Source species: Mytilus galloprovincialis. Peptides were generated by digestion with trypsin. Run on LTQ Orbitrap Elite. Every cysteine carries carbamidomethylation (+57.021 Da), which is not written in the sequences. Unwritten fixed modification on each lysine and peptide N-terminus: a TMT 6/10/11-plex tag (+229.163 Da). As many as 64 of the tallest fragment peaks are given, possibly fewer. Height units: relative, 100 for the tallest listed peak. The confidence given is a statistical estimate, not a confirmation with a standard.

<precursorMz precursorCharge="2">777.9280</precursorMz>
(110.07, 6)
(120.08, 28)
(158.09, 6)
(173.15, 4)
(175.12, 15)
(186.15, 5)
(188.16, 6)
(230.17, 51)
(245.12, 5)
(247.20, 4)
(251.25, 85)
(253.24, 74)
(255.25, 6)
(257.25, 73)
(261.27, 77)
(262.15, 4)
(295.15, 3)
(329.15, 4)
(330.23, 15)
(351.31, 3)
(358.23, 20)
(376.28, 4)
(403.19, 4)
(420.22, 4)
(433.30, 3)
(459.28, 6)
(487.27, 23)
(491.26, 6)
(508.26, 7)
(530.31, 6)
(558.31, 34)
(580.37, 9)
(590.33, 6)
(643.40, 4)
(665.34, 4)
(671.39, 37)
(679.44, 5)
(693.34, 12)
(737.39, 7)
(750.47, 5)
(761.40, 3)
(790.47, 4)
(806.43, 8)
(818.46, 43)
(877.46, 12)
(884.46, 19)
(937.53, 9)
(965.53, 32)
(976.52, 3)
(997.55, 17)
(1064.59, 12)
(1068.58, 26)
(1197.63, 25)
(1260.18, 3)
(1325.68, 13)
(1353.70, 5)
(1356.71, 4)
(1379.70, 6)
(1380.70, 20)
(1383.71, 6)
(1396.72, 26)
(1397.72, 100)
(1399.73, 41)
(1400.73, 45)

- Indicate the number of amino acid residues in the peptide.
  Residue count: 12.

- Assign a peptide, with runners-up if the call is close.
  QEAIFFVAGTSR (prob. 0.99)

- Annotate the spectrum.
  120.08 → imm(F)
158.09 → y1-NH3
175.12 → y1
230.17 → intact tag
245.12 → y2-NH3
262.15 → y2
330.23 → a1
358.23 → b1
403.19 → y4-NH3
420.22 → y4
459.28 → a2
487.27 → b2
491.26 → y5
530.31 → a3
558.31 → b3
590.33 → y6
643.40 → a4
671.39 → b4
737.39 → y7
790.47 → a5
818.46 → b5
884.46 → y8
937.53 → a6
965.53 → b6
997.55 → y9
1068.58 → y10
1197.63 → y11
Likely also present: YDGQIAVFGK [z=2] - y1 376.28, y2 433.30, b2 508.26, y3 580.37, y4 679.44, b4 693.34, y5 750.47, b5 806.43, b6 877.46